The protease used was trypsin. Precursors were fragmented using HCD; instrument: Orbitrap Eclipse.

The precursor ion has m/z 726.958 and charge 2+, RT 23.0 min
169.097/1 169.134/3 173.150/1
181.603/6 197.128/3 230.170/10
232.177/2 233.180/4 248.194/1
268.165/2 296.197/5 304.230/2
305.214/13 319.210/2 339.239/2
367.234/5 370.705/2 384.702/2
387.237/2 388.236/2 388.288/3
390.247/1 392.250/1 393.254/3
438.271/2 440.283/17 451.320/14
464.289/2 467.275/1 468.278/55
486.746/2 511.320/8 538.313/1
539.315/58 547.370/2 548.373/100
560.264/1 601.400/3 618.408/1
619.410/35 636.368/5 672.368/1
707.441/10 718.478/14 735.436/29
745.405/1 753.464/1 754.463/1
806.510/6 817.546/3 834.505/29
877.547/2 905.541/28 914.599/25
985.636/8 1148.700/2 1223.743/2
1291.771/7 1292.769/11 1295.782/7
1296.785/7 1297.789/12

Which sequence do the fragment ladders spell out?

The precursor at m/z 726.958 with charge 2+ has a neutral mass of 1451.901 Da.

The y series is read from the C-terminus and starts from water plus a proton (19.018):
y1 451.320: +432.302 = K(+304.21)
y2 548.373: +97.053 = P
y3 619.410: +71.037 = A
y4 718.478: +99.068 = V
y5 817.546: +99.068 = V
y6 914.599: +97.053 = P
y7 985.636: +71.037 = A
The gap from the last y ion to the whole peptide (MH+) is 467.27, which corresponds to Y with the terminal +304.21

In the b series, reading runs from the N-terminus and begins at a proton (1.007):
b1 468.278: +467.271 = Y with the terminal +304.21
b2 539.315: +71.037 = A
b3 636.368: +97.053 = P
b4 735.436: +99.068 = V
b5 834.505: +99.069 = V
b6 905.541: +71.036 = A
Interval from the last b ion to the full peptide (MH+ less H2O): 529.36 = a gap consistent with K(+304.21) + P

Calculated mass 1451.900 Da; matched peptide [+304.2071]-YAPVVAPK[+304.2071].

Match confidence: 0.99
Ion assignments:
m/z 451.320: y1
m/z 548.373: y2
m/z 619.410: y3
m/z 718.478: y4
m/z 817.546: y5
m/z 914.599: y6
m/z 985.636: y7
m/z 468.278: b1
m/z 539.315: b2
m/z 636.368: b3
m/z 735.436: b4
m/z 834.505: b5
m/z 905.541: b6
m/z 601.400: y3-H2O
m/z 440.283: a1
m/z 511.320: a2
m/z 707.441: a4
m/z 806.510: a5
m/z 877.547: a6
m/z 169.097: internal AP
m/z 169.134: internal PV-CO
m/z 197.128: internal PV
m/z 268.165: internal APV
m/z 296.197: internal PVV
m/z 367.234: internal APVV
m/z 464.289: internal PVVAP
m/z 305.214: intact tag